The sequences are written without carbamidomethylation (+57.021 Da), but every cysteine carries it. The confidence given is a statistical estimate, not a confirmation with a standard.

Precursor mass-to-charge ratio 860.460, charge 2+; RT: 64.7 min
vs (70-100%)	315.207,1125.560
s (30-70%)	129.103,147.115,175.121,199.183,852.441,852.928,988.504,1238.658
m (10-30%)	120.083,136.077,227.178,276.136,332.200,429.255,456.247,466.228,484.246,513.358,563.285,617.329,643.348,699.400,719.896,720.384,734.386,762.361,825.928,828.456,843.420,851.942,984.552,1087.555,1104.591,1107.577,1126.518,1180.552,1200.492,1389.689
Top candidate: no reliable match

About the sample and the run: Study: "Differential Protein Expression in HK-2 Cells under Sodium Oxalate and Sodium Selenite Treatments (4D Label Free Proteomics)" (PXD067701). The sample material stems from Homo sapiens. The sample: strain: HK-2; material: cells; treatment: sodium oxalate. The protein sample was treated with trypsin for digestion. Fragmentation was carried out by HCD, with Q Exactive as the instrument.